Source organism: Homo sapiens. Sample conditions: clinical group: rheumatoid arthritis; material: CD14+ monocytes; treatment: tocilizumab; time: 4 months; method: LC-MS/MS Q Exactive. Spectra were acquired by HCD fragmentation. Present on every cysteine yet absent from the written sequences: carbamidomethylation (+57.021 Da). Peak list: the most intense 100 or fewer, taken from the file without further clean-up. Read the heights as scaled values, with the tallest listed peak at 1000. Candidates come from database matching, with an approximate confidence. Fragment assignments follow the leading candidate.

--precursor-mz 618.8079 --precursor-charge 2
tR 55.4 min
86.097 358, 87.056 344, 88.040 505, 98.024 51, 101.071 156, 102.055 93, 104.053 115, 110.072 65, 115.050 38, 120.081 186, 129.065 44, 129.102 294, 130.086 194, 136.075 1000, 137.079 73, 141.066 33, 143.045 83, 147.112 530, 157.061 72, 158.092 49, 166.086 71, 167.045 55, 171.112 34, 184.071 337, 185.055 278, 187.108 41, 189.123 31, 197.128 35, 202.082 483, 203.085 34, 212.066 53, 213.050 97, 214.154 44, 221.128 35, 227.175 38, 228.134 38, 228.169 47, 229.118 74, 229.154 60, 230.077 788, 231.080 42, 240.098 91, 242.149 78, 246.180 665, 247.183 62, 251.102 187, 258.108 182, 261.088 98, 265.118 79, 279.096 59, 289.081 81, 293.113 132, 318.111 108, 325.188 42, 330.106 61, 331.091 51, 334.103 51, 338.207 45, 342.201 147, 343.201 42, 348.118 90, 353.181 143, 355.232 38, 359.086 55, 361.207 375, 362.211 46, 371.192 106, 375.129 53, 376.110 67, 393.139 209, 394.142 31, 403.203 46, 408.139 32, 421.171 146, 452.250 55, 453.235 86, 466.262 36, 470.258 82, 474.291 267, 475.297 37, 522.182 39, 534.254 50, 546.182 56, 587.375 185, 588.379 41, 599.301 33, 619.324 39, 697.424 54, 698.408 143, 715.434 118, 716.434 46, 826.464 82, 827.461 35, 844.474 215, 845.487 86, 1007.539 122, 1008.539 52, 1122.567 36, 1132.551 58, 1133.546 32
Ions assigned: y1 +K 147.112, y2 +V 246.180, y3 +D 361.207, y4 +L 474.291, y5 +L 587.375, y6 +Q 715.434, y7 +E 844.474, y8 +Y 1007.539, y9 +D 1122.567, b2 +ND 230.077, b3 +Y 393.139, b4 +E 522.182, y1-H2O 129.102, y1-NH3 130.086, y2-H2O 228.169, y2-NH3 229.154, y6-H2O 697.424, y6-NH3 698.408, y7-H2O 826.464, b2-H2O 212.066, b2-NH3 213.050, b3-H2O 375.129, b3-NH3 376.110, a1 87.056, a2 202.082, int QL-CO 214.154, int LL 227.175, int LD 229.118, int EQ-H2O 240.098, int QL 242.149, int DY-CO 251.102, int EQ 258.108, int YE-CO 265.118, int DY 279.096, int YE 293.113, int LLD 342.201, int EQL-H2O 353.181, int QLL 355.232, int EQL 371.192, int DYE 408.139, int YEQ 421.171, int QLLD 470.258, int YEQL 534.254, imm. L/I 86.097, imm. D 88.040, imm. Q 101.071, imm. E 102.055, imm. Y 136.075, imm. Y M+1 137.079, a2 M+1 203.085, b2 M+1 231.080, y2 M+1 247.183, y3 M+1 362.211, b3 M+1 394.142, y4 M+1 475.297, y5 M+1 588.379, y6 M+1 716.434, y7-H2O M+1 827.461, y8 M+1 1008.539
ID: NDYEQLLDVK (0.99)
Explained intensity: 77%
Bonds covered: 9 of 9
From protein: Lamin-B1 (LMNB1, P20700)
Residues: 358-367
Neutral mass: 1235.601 Da
Order taken from the database: none